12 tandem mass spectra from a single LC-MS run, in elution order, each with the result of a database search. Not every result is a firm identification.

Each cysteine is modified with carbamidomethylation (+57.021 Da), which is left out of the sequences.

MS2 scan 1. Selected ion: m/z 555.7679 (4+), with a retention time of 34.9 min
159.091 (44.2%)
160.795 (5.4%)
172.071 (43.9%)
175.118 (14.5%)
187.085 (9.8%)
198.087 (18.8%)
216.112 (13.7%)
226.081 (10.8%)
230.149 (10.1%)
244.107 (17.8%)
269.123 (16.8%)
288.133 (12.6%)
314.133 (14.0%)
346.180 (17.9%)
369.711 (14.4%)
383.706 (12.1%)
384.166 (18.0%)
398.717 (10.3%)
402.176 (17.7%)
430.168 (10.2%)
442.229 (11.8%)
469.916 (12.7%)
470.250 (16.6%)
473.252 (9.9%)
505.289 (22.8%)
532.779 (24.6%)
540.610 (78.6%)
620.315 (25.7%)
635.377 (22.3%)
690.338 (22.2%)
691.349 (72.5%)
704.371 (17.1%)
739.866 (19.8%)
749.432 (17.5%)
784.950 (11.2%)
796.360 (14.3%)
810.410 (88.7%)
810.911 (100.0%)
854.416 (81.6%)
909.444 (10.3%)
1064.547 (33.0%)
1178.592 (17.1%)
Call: GNADGWPDTKNPLYADAMKR
How sure: 99%
Close rivals: none
Precursor mass error: -0.2 ppm; Explained intensity: 75%; Observed mass: 2219.042 Da
Fragment ions: 159.09 is imm. W, 172.07 is b2, 175.12 is y1, 216.11 is GW-CO internal, 226.08 is b3-NH3, 230.15 is TK internal, 244.11 is GW internal, 314.13 is PDT internal, 346.18 is y6(2+), 430.17 is ADGW internal, 442.23 is PDTK internal, 469.92 is y12(3+), 470.25 is y12(3+) iso1, 505.29 is y4, 532.78 is y9(2+), 540.61 is y14(3+), 620.32 is y5, 691.35 is y6, 704.37 is y12(2+), 810.41 is y14(2+), 810.91 is y14(2+) iso1, 854.42 is y7, 1064.55 is y9, 1178.59 is y10

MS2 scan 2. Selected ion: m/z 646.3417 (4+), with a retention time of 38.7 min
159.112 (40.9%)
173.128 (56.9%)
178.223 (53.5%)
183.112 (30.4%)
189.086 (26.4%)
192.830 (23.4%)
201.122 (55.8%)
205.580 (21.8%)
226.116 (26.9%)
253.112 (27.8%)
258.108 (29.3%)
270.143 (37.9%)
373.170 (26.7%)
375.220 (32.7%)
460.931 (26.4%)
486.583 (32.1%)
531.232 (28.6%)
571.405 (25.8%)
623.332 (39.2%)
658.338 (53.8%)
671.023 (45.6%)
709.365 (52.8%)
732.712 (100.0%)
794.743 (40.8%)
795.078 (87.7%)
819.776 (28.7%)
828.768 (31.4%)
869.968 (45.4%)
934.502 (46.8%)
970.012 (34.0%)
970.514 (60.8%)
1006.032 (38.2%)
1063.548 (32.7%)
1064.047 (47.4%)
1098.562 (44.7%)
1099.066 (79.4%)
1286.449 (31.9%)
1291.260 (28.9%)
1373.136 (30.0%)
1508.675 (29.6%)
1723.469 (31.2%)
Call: VTSVADAAENAHYVVVAVKPADVEK
How sure: 90%
Close rivals: none
Precursor mass error: -0.4 ppm; Explained intensity: 54%; Observed mass: 2581.338 Da
Fragment ions: 173.13 is a2, 183.11 is b2-H2O, 201.12 is b2, 258.11 is ADA internal, 270.14 is b3-H2O, 373.17 is SVAD internal, 375.22 is y3, 623.33 is y17(3+), 658.34 is y6, 732.71 is y21(3+), 794.74 is y23(3+), 795.08 is y23(3+) iso1, 869.97 is y16(2+), 934.50 is y17(2+), 970.01 is y18(2+), 970.51 is y18(2+) iso1, 1098.56 is y21(2+), 1099.07 is y21(2+) iso1

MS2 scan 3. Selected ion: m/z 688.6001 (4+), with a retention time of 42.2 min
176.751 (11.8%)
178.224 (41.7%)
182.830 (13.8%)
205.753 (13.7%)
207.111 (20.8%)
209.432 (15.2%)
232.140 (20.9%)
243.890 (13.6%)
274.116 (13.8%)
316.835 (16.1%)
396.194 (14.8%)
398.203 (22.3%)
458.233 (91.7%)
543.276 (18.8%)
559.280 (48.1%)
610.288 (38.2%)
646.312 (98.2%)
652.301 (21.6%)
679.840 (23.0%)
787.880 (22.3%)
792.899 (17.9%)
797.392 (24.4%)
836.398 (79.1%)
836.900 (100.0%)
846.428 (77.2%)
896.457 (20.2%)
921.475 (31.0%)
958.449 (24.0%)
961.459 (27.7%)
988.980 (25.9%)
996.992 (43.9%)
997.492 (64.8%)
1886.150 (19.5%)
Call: EQGHTVIGVDLKEGEVVSDLSTPEGR
How sure: 90%
Close rivals: none
Precursor mass error: -0.4 ppm; Explained intensity: 48%; Observed mass: 2750.371 Da
Fragment ions: 232.14 is y2, 458.23 is y4, 559.28 is y5, 646.31 is y6, 652.30 is b6, 792.90 is y15-H2O(2+), 846.43 is b16(2+), 921.48 is b9, 961.46 is y9, 996.99 is b19(2+), 997.49 is b19(2+) iso1

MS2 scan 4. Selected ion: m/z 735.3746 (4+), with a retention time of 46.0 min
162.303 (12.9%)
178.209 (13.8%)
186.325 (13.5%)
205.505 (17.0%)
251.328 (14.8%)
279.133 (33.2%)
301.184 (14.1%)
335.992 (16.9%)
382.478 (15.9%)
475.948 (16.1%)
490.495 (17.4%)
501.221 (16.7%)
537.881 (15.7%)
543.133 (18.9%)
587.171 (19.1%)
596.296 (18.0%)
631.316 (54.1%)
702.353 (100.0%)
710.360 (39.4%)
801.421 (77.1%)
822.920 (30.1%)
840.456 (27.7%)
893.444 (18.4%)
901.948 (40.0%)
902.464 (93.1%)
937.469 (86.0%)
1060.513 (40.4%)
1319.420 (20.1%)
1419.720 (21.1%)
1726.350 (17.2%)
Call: NREVVLEVVEHDPQTGAYTVASGWGPK
How sure: 90%
Close rivals: none
Precursor mass error: +2.5 ppm; Explained intensity: 68%; Observed mass: 2937.469 Da
Fragment ions: 301.18 is y3, 631.32 is y6, 702.35 is y7, 710.36 is b12(2+), 801.42 is y8, 822.92 is b14(2+), 840.46 is b7, 893.44 is b16-NH3(2+), 901.95 is b16(2+), 902.46 is y9, 937.47 is b17(2+), 1060.51 is b19-H2O(2+), 1419.72 is b12

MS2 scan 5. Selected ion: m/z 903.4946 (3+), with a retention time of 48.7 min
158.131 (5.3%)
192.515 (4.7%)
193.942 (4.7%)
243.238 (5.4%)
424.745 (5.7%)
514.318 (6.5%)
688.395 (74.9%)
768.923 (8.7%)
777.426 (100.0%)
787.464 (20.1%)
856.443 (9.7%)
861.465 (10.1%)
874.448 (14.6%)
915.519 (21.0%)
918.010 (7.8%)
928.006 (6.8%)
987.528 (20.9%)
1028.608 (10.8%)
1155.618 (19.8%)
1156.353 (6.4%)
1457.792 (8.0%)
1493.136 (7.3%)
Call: LKEDSTTVLPAPPTTELQVPTTTLR
How sure: 90%
Close rivals: none
Precursor mass error: -0.9 ppm; Explained intensity: 82%; Observed mass: 2707.462 Da
Fragment ions: 688.40 is y6, 777.43 is y14(2+), 787.46 is y7, 856.44 is b8-H2O, 861.47 is y16(2+), 874.45 is b8, 915.52 is y8, 918.01 is y17(2+), 987.53 is b9, 1028.61 is y9, 1155.62 is b11

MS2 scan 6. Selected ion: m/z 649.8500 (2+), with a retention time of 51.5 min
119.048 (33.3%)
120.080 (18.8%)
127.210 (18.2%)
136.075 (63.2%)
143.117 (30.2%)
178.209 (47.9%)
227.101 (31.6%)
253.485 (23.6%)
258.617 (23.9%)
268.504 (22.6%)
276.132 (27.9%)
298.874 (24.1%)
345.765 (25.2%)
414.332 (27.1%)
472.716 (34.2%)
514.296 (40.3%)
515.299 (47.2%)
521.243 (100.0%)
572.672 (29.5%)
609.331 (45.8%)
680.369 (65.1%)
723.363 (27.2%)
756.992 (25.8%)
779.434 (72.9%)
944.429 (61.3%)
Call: FAGMLVAGTYLR
How sure: 90%
Close rivals: none
Precursor mass error: +0.1 ppm; Explained intensity: 30%; Observed mass: 1297.685 Da
Fragment ions: 120.08 is imm. F, 136.08 is imm. Y, 276.13 is b3, 609.33 is y5, 680.37 is y6, 779.43 is y7

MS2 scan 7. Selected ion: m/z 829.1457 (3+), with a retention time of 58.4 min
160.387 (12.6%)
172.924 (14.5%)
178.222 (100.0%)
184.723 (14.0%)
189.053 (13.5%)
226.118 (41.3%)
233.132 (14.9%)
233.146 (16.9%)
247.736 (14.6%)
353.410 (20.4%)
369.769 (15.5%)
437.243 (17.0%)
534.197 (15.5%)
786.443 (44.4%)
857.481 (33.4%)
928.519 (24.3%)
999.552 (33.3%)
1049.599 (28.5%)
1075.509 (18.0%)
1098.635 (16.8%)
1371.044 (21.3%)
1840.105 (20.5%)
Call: LRAPVVTSPQPQLVAAAGAALLADR
How sure: 90%
Close rivals: none
Precursor mass error: -1.0 ppm; Explained intensity: 33%; Observed mass: 2484.415 Da
Fragment ions: 786.44 is y8, 857.48 is y9, 928.52 is y10, 999.55 is y11, 1049.60 is b10, 1098.64 is y12

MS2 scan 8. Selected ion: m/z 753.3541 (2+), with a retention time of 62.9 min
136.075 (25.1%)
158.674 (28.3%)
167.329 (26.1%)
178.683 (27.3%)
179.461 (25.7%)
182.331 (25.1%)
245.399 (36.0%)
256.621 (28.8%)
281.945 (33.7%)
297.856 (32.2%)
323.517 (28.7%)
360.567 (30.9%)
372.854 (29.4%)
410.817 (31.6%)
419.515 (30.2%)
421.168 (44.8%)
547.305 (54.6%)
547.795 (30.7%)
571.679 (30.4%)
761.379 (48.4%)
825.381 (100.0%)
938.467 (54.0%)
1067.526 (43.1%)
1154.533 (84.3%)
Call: FGFSEIMM[Oxidation]GTLEK
How sure: 55%
Close rivals: FGFSEIM[Oxidation]MGTLEK, 35%
Too few site-determining ions to place the modification firmly.
Observed mass: 1504.694 Da
Fragment ions, taking the likeliest candidate: 421.17 is GFSE internal, 547.31 is y5, 761.38 is y7-CH4SO, 825.38 is y7, 938.47 is y8, 1154.53 is y10

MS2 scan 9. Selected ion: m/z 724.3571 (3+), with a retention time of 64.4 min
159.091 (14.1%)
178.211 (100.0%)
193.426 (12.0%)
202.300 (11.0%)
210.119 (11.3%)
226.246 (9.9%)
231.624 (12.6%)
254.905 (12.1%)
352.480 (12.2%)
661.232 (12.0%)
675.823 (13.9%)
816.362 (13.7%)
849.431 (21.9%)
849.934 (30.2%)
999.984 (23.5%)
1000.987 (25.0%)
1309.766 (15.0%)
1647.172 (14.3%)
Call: ATWDYTERLPEFLSWTR
How sure: 60%
Close rivals: none
Observed mass: 2170.049 Da
Fragment ions: 159.09 is imm. W, 231.62 is y3(2+), 849.43 is y13(2+), 849.93 is y13(2+) iso1, 999.98 is y15(2+)

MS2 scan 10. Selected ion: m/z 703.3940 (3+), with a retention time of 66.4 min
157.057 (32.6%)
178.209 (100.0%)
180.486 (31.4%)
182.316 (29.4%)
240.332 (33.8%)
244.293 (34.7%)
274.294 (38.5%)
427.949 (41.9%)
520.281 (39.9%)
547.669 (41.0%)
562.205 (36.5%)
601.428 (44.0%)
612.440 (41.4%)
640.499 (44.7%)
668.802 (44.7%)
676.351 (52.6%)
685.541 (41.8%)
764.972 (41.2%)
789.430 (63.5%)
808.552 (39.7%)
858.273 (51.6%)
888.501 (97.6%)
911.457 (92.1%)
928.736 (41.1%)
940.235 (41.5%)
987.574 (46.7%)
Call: FAEHEVVVPLVVISELEAK
How sure: 90%
Close rivals: none
Precursor mass error: +1.7 ppm; Explained intensity: 28%; Observed mass: 2107.160 Da
Fragment ions: 676.35 is y6, 789.43 is y7, 888.50 is y8, 911.46 is b8, 987.57 is y9

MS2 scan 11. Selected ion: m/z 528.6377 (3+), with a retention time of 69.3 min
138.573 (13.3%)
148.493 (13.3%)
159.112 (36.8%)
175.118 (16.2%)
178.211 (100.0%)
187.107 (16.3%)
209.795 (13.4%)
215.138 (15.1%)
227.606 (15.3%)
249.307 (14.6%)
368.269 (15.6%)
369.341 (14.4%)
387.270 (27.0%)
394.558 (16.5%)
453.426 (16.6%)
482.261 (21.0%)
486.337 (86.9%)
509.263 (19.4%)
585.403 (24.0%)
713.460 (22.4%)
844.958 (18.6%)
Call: SVLEALEEQVVVLR
How sure: 90%
Close rivals: none
Precursor mass error: -1.1 ppm; Explained intensity: 47%; Observed mass: 1582.891 Da
Fragment ions: 159.11 is a2, 175.12 is y1, 187.11 is b2, 387.27 is y3, 482.26 is b5-H2O, 486.34 is y4, 585.40 is y5, 713.46 is y6

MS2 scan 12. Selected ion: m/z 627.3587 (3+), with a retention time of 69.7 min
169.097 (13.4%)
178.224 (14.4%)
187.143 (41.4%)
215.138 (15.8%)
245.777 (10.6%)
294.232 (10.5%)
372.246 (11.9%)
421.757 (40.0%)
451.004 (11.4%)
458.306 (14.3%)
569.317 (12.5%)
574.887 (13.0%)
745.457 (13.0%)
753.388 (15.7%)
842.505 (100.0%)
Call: TLPAVWDLAAPSTVLAVR
How sure: 60%
Close rivals: none
Observed mass: 1879.054 Da
Fragment ions: 169.10 is PA internal, 187.14 is a2, 215.14 is b2, 421.76 is y8(2+), 458.31 is y4, 745.46 is y7, 842.51 is y8

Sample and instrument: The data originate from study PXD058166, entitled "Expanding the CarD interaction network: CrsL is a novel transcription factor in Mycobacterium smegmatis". The sample material stems from Mycolicibacterium smegmatis. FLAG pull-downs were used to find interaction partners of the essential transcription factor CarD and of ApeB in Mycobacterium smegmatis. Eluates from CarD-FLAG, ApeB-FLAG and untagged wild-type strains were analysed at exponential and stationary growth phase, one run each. Conditions of this sample: material: cells; genotype: CarD-FLAG; treatment: anhydrotetracycline induction; dose: 1 ng/mL anhydrotetracycline; time: stationary phase (24 h); medium: Middlebrook 7H9 with 0.2% glycerol and 0.05% Tween 80; extract: anti-FLAG immunoprecipitation eluate. The peptides result from digestion with trypsin. The instrument in this experiment was Orbitrap Fusion Lumos; ions were fragmented by HCD.